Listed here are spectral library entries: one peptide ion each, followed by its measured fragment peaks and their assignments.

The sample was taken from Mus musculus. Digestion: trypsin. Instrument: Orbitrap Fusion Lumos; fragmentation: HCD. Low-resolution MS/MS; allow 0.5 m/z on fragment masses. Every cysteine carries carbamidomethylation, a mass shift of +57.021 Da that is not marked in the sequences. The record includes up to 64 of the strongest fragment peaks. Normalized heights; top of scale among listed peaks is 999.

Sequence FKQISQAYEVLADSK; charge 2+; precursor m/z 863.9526
• peak 120.09 / 106
• peak 129.18 / 999 = y1-H2O
• peak 130.13 / 93
• peak 147.07 / 168 = y1
• peak 171.11 / 105
• peak 201.06 / 146
• peak 214.10 / 138
• peak 216.18 / 113
• peak 234.10 / 483 = y2
• peak 242.14 / 90
• peak 258.11 / 89 = b2-H2O
• peak 276.18 / 585 = b2
• peak 277.21 / 87
• peak 285.10 / 125
• peak 329.19 / 116
• peak 331.23 / 216
• peak 344.14 / 119
• peak 345.22 / 531
• peak 349.14 / 224 = y3
• peak 359.06 / 88
• peak 380.24 / 94
• peak 386.18 / 142 = b3-H2O
• peak 387.15 / 96
• peak 398.27 / 207
• peak 399.28 / 100
• peak 403.13 / 88 = y4-NH3
• peak 404.19 / 667 = b3
• peak 420.17 / 308 = y4
• peak 431.21 / 95
• peak 444.24 / 159
• peak 472.19 / 124
• peak 489.30 / 115 = a4
• peak 511.14 / 99
• peak 517.23 / 289 = b4
• peak 518.14 / 89 = b4 M+1
• peak 532.16 / 90
• peak 533.20 / 402 = y5
• peak 534.18 / 89 = y5 M+1
• peak 632.31 / 274 = y6
• peak 646.27 / 145
• peak 673.36 / 241
• peak 674.22 / 110
• peak 715.15 / 151
• peak 717.46 / 237
• peak 732.36 / 105 = b6
• peak 759.34 / 133
• peak 761.41 / 205 = y7
• peak 762.34 / 127 = y7 M+1
• peak 773.25 / 112
• peak 781.64 / 95
• peak 790.56 / 271 = y14++
• peak 791.30 / 125
• peak 803.41 / 114 = b7
• peak 854.67 / 109
• peak 855.45 / 276
• peak 874.32 / 86
• peak 902.39 / 171
• peak 904.84 / 95
• peak 924.41 / 288 = y8
• peak 925.32 / 156 = y8 M+1
• peak 995.40 / 259 = y9
• peak 996.37 / 93 = y9 M+1
• peak 1210.57 / 151 = y11
• peak 1323.67 / 90 = y12
Conf.: 99%

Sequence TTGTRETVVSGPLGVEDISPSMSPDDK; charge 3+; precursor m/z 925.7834
• peak 129.14 / 133
• peak 147.08 / 186 = y1
• peak 157.00 / 97
• peak 183.14 / 131
• peak 211.06 / 89
• peak 234.17 / 119
• peak 242.14 / 135 = b3-H2O
• peak 245.08 / 91 = y2-NH3
• peak 262.14 / 163 = y2
• peak 268.14 / 102
• peak 327.21 / 116
• peak 347.15 / 172
• peak 348.15 / 89
• peak 385.11 / 110
• peak 394.16 / 96
• peak 401.13 / 96
• peak 412.21 / 120
• peak 413.21 / 136
• peak 414.17 / 91
• peak 431.04 / 249
• peak 432.03 / 176
• peak 438.75 / 138 = y8++
• peak 474.14 / 758 = y4
• peak 475.20 / 94 = y4 M+1
• peak 493.19 / 90
• peak 494.30 / 129
• peak 495.19 / 102
• peak 496.09 / 95
• peak 511.33 / 110
• peak 536.38 / 148
• peak 545.33 / 104 = b11++
• peak 561.22 / 549 = y5
• peak 578.07 / 206
• peak 579.04 / 321
• peak 579.98 / 126
• peak 593.61 / 213
• peak 601.27 / 93
• peak 620.52 / 101
• peak 629.11 / 93
• peak 636.42 / 148
• peak 641.15 / 96
• peak 650.40 / 145 = b13++
• peak 660.90 / 108 = y12++
• peak 670.03 / 177 = b14-H2O++
• peak 678.90 / 283 = b14++
• peak 692.23 / 225 = y6
• peak 730.16 / 107
• peak 755.21 / 140
• peak 779.26 / 181 = y7
• peak 818.41 / 102 = a8
• peak 846.38 / 463 = b8
• peak 847.31 / 118 = b8 M+1
• peak 858.34 / 142 = y8-H2O or y25+++
• peak 876.28 / 999 = y8
• peak 877.27 / 373 = y8 M+1
• peak 893.22 / 89
• peak 907.23 / 129
• peak 917.45 / 180 = a9
• peak 945.45 / 769 = b9
• peak 946.47 / 269 = b9 M+1
• peak 963.34 / 714 = y9
• peak 964.26 / 216 = y9 M+1
• peak 1089.52 / 91 = b11
• peak 1320.57 / 109 = y12
Conf.: 99%

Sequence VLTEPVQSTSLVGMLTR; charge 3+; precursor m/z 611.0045
• peak 120.09 / 113
• peak 129.11 / 122
• peak 131.05 / 250
• peak 147.06 / 471
• peak 149.04 / 214
• peak 169.10 / 109
• peak 171.11 / 95
• peak 172.05 / 107
• peak 173.08 / 79
• peak 175.09 / 140 = y1
• peak 185.13 / 369 = a2
• peak 187.13 / 126
• peak 197.09 / 105
• peak 201.07 / 84
• peak 203.13 / 85
• peak 213.12 / 213 = b2
• peak 215.21 / 75
• peak 221.10 / 108
• peak 227.16 / 149
• peak 235.11 / 81
• peak 259.15 / 116 = y2-NH3
• peak 268.09 / 126
• peak 276.09 / 78 = y2
• peak 286.16 / 75 = a3
• peak 314.20 / 84 = b3
• peak 325.19 / 160
• peak 326.18 / 79
• peak 339.19 / 99
• peak 355.10 / 385
• peak 356.03 / 400
• peak 367.17 / 213
• peak 385.11 / 91
• peak 389.13 / 102 = y3
• peak 390.98 / 100
• peak 410.95 / 138
• peak 416.10 / 79
• peak 425.14 / 114
• peak 427.35 / 81
• peak 480.21 / 110
• peak 494.53 / 121
• peak 497.31 / 81
• peak 503.78 / 156
• peak 512.47 / 76
• peak 520.27 / 136 = y4
• peak 521.38 / 82
• peak 537.18 / 93
• peak 565.27 / 78
• peak 577.25 / 999 = y5
• peak 578.28 / 306
• peak 579.27 / 102
• peak 583.18 / 121
• peak 593.23 / 283
• peak 658.18 / 185
• peak 676.35 / 459 = y6
• peak 677.30 / 234 = y6 M+1
• peak 731.94 / 81
• peak 789.37 / 146 = y7
• peak 790.36 / 103
• peak 802.66 / 114
• peak 854.44 / 96 = b8
• peak 873.52 / 87
• peak 876.39 / 257 = y8
• peak 877.42 / 93 = y8 M+1
• peak 886.33 / 98
Conf.: 99%

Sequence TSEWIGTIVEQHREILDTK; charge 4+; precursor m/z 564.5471
• peak 120.19 / 56
• peak 129.14 / 59 = y1-H2O
• peak 130.14 / 57
• peak 147.14 / 74 = y1
• peak 159.08 / 174 = W immonium
• peak 161.10 / 184 = a2
• peak 171.11 / 101 = b2-H2O
• peak 187.18 / 55
• peak 189.11 / 205 = b2
• peak 207.12 / 82
• peak 217.20 / 58
• peak 235.17 / 56
• peak 248.13 / 413 = y2
• peak 249.14 / 59
• peak 258.15 / 77
• peak 272.22 / 149
• peak 288.17 / 60
• peak 295.32 / 91 = y5++
• peak 300.14 / 116 = b3-H2O
• peak 316.14 / 73
• peak 318.15 / 63 = b3
• peak 403.14 / 66
• peak 456.68 / 66
• peak 476.18 / 63
• peak 504.18 / 66 = b4
• peak 541.20 / 81
• peak 547.28 / 165 = y14+++
• peak 555.21 / 117
• peak 555.92 / 177
• peak 560.59 / 65
• peak 570.35 / 56 = y9++
• peak 578.68 / 56
• peak 585.00 / 62
• peak 617.47 / 75 = b5
• peak 634.82 / 163 = y10++
• peak 635.48 / 210
• peak 640.77 / 65
• peak 641.59 / 70
• peak 652.32 / 62
• peak 684.28 / 330 = y11++
• peak 685.03 / 440
• peak 687.47 / 68
• peak 696.54 / 203
• peak 697.38 / 63
• peak 741.12 / 262 = y12++
• peak 742.04 / 80
• peak 753.14 / 101
• peak 791.67 / 203 = y13++
• peak 794.30 / 82
• peak 811.15 / 231 = y14-H2O++
• peak 812.04 / 96
• peak 820.15 / 999 = y14++
• peak 820.94 / 289
• peak 821.56 / 93
• peak 837.42 / 73
• peak 844.42 / 160
• peak 846.64 / 67
• peak 867.66 / 106 = y15-H2O++
• peak 876.71 / 388 = y15++
• peak 877.61 / 119
• peak 886.46 / 78
• peak 893.36 / 87
• peak 910.63 / 62
• peak 911.48 / 66
Conf.: 99%

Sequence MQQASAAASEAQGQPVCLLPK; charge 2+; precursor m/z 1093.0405
• peak 129.12 / 139 = y1-H2O
• peak 147.15 / 312 = y1
• peak 149.07 / 151
• peak 169.07 / 96
• peak 183.16 / 89
• peak 200.13 / 94
• peak 203.15 / 84
• peak 219.12 / 96
• peak 226.15 / 97 = y2-H2O
• peak 240.02 / 91
• peak 244.12 / 604 = y2
• peak 255.11 / 114
• peak 257.11 / 157
• peak 260.07 / 348 = b2
• peak 272.13 / 96
• peak 311.13 / 87
• peak 329.20 / 85
• peak 341.14 / 93
• peak 357.22 / 247 = y3
• peak 382.10 / 84
• peak 387.07 / 88
• peak 388.11 / 237 = b3
• peak 412.14 / 140
• peak 414.14 / 170
• peak 451.09 / 89
• peak 459.17 / 261 = b4
• peak 469.17 / 96
• peak 470.18 / 373 = y4
• peak 471.29 / 84 = y4 M+1
• peak 485.19 / 86
• peak 514.61 / 85
• peak 528.18 / 98 = b5-H2O
• peak 540.15 / 124
• peak 554.06 / 98
• peak 555.30 / 109
• peak 560.40 / 90
• peak 561.93 / 86
• peak 570.13 / 85
• peak 583.27 / 400
• peak 599.13 / 197 = b6-H2O
• peak 600.17 / 114
• peak 630.23 / 280 = y5
• peak 631.34 / 96 = y5 M+1
• peak 653.16 / 98
• peak 655.27 / 97
• peak 670.21 / 136 = b7-H2O or y12++
• peak 671.17 / 101
• peak 686.22 / 88
• peak 688.26 / 174 = b7
• peak 741.12 / 176
• peak 742.46 / 109
• peak 759.16 / 131 = b8
• peak 760.17 / 84 = b8 M+1
• peak 768.36 / 136
• peak 801.08 / 86
• peak 805.47 / 86
• peak 825.31 / 94
• peak 826.50 / 999 = y7
• peak 827.40 / 322 = y7 M+1
• peak 828.61 / 115
• peak 901.43 / 91
• peak 1011.56 / 157 = y9
• peak 1568.71 / 107 = y15
• peak 1726.87 / 94 = y17
Conf.: 99%